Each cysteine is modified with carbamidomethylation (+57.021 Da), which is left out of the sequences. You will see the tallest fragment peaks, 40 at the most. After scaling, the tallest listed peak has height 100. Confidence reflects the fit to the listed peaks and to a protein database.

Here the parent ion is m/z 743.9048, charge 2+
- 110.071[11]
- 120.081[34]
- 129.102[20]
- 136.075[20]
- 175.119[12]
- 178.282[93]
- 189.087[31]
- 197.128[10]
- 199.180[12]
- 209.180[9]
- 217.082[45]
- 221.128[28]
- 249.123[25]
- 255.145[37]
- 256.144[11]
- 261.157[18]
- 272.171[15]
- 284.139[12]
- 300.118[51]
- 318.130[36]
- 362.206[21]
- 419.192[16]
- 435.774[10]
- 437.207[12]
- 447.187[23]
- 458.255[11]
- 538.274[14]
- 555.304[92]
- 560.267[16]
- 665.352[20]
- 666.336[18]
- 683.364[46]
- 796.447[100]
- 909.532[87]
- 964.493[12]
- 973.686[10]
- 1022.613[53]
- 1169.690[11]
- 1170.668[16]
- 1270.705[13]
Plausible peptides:
  SETFLLLQPWPR	secure
Modifications: none; Elemental formula: C71H107N17O18; Backbone bonds with an ion: 10 of 11; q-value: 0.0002; Protein: Transmembrane protein 132A (TMEM132A, Q24JP5); Organism: Homo sapiens; Stretches of unproven order: S1-E2
Identified fragments: 175.119 y1, 272.171 y2, 458.255 y3, 555.304 y4, 683.364 y5, 796.447 y6, 909.532 y7, 1022.613 y8, 1169.690 y9, 217.082 b2, 318.130 b3, 255.145 y2-NH3, 538.274 y4-NH3, 666.336 y5-NH3, 300.118 b3-H2O, 447.187 b4-H2O, 560.267 b5-H2O, 189.087 a2, 221.128 internal-TF-CO, 249.123 internal-TF, 256.144 internal-PW-CO, 284.139 internal-PW, 362.206 internal-TFL, 120.081 F immonium

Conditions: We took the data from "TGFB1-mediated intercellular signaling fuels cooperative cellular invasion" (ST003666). The sample was prepared from Homo sapiens. Experimental condition: material: conditioned medium; strain: follower subpopulation. Enzymatic digestion was performed using trypsin. Run on Thermo Orbitrap Fusion Lumos Tribrid, fragmented with HCD.